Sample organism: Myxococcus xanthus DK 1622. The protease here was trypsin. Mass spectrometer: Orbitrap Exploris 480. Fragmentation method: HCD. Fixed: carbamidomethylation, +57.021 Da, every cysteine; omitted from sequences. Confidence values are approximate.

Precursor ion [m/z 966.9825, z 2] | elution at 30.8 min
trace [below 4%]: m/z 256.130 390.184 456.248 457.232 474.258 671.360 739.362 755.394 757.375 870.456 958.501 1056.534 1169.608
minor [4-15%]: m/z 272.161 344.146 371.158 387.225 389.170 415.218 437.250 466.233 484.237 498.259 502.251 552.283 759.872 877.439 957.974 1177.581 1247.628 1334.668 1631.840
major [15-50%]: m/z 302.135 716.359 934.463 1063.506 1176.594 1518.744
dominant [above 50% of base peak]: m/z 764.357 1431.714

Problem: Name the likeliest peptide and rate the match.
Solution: {"TEALSPSALEGLPDDYVR": 0.99}

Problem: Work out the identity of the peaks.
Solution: y3 at 437.250, y4 at 552.283, y6 at 764.357, y7 at 877.439, y8 at 934.463, y9 at 1063.506, y10 at 1176.594, y11 at 1247.628, y12 at 1334.668, y13 at 1431.714, y13++ at 716.359, y14 at 1518.744, y14++ at 759.872, y15 at 1631.840, b3 at 302.135, b4 at 415.218, b5 at 502.251, b8 at 757.375, b9 at 870.456, b11 at 1056.534, b12 at 1169.608, b5-H2O at 484.237, b8-H2O at 739.362, a4 at 387.225, a5 at 474.258, precursor-H2O++ at 957.974, internal-PSA at 256.130, internal-ALS at 272.161, internal-PSALE at 498.259

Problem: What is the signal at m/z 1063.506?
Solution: You are looking at y9 at m/z 1063.506, which corresponds to the last 9 residues (EGLPDDYVR), charge 1+.

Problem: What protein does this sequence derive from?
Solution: Peptidase, M3 (Thimet oligopeptidase) family (MXAN_5836, Q1D050), residues 207 to 224.

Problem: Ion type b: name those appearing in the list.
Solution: b3, b4, b5, b8, b9, b11 and b12.